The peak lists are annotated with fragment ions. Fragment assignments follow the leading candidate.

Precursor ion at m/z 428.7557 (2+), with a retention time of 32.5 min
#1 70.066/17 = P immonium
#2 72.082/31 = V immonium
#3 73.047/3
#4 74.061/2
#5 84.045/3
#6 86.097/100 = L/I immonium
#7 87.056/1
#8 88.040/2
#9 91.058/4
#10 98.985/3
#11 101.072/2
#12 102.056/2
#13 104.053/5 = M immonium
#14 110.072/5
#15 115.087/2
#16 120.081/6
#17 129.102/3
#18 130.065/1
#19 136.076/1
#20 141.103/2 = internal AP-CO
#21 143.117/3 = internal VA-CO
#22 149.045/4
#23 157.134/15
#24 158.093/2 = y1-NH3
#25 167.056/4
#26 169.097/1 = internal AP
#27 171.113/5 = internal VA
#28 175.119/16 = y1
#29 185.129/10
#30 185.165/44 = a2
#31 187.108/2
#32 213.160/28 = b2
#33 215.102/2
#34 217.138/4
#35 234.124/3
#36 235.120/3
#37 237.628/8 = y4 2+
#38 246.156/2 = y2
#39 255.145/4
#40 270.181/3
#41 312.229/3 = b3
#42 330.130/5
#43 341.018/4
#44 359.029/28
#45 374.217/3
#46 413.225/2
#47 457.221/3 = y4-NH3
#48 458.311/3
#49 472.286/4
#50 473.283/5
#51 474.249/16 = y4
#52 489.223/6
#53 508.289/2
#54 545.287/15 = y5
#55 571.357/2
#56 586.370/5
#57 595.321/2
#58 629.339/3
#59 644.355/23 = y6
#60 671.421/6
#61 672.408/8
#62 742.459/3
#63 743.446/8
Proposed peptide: VLVAPMAR
Reliability: confident, 98%
Chemical formula: C38H69N11O9S | Monoisotopic mass: 855.5000 Da | Precursor mass error: -3.7 ppm | Matched intensity: 63% | Bonds covered: 5 of 7 | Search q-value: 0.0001 | Order taken from the database: V1-L2, P5-M6

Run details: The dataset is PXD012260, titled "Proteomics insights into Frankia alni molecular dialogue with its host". The sample under study is from Frankia alni ACN14a. Experimental condition: strain: ACN14a. Enzyme used for proteolysis: trypsin. What were the spectra measured on? Q Exactive.